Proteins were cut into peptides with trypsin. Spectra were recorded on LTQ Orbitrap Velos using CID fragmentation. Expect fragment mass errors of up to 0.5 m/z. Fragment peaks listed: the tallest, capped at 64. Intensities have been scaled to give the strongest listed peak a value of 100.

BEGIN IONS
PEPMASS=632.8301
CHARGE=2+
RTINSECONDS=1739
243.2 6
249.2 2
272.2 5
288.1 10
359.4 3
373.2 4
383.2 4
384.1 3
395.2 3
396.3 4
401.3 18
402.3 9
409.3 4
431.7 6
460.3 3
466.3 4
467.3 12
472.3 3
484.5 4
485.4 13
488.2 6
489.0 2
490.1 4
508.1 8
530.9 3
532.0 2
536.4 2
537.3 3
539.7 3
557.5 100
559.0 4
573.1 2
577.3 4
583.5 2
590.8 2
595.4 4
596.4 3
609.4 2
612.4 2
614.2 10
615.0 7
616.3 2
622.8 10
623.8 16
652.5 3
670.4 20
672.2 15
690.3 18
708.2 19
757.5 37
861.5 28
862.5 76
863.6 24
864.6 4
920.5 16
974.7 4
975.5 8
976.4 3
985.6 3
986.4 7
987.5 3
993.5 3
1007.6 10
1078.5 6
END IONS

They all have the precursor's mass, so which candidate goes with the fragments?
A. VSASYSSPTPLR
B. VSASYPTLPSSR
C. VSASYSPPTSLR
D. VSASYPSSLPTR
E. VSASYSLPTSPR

E, sequence VSASYSLPTSPR. Ion types: b and y; matched: 11 for A, 9 for B, 12 for C, 10 for D and 15 for E.

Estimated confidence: very strong
What each peak is:
m/z 557.5: y5
m/z 757.5: y7
m/z 670.4: y6
m/z 708.2: b7
m/z 690.3: b7-H2O
m/z 920.5: y8
m/z 623.8: p-H2O²⁺
m/z 1007.6: y9
m/z 508.1: b5
m/z 975.5: b10-H2O
m/z 1078.5: y10
m/z 272.2: y2
m/z 577.3: b6-H2O
m/z 490.1: b5-H2O
m/z 595.4: b6
m/z 976.4: b10-H2O+i
m/z 993.5: b10
m/z 460.3: y4
m/z 359.4: y3
m/z 652.5: y6-H2O